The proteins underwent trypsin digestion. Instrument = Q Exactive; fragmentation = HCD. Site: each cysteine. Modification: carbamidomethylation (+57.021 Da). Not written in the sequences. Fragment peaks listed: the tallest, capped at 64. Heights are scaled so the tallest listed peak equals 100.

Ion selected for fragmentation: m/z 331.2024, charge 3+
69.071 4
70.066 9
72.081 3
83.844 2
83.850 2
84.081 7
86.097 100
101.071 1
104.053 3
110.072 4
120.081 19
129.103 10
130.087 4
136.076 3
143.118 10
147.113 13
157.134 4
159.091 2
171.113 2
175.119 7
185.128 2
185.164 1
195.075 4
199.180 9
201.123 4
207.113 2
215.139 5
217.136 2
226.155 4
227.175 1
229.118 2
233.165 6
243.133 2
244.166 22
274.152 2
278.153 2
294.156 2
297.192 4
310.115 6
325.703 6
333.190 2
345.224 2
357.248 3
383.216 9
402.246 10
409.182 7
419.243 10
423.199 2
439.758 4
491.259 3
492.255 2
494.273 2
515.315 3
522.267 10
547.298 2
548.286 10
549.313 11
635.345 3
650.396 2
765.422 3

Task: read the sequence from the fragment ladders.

A precursor at m/z 331.2024 with charge 3+ means a neutral mass of 990.585 Da.

y series, C-terminal end first, starting from the mass of water plus a proton (19.018):
y1 147.113: +128.095 = K
y2 244.166: +97.053 = P
y3 357.248: +113.082 = L/I
y? 650.396: +293.148 = a gap that may be H + R (this step gives no order)
y? 765.422: +115.026 = D
What is left from the last y ion to MH+: 226.17 = possibly L/I + L/I

b series, read from the N-terminus, starting from a proton (1.007):
b2 227.175: +226.168 = possibly L/I + L/I
b? 635.345: +408.170 = an open gap
What remains between the final b ion and the whole peptide (MH+, less water)? 338.24 = an open gap

Reading, N- to C-terminus: [226.168]D[293.148]LPK (unresolved stretches are given as masses). L is written for L/I.

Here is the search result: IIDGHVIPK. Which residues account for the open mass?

II weighs 226.168, for the gap of 226.168.
GHV weighs 293.149, for the gap of 293.148.
Calculated mass 990.586 Da; observed 990.585 Da.

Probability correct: 99%
Peak identities:
y1	147.113
y2	244.166
y3	357.248
y5(2+)	297.192
y6	650.396
y6(2+)	325.703
y7	765.422
y7(2+)	383.216
y8(2+)	439.758
b2	227.175
b6	635.345
y1-H2O	129.103
y1-NH3	130.087
y2-H2O	226.155
a2	199.180
int(ID-CO)	201.123
int(ID)	229.118
int(GHV)	294.156
int(DGH)	310.115
int(DGHV)	409.182
int(IDGH)	423.199
imm(P)	70.066
imm(V)	72.081
imm(K-NH3)	84.081
imm(L/I)	86.097
imm(H)	110.072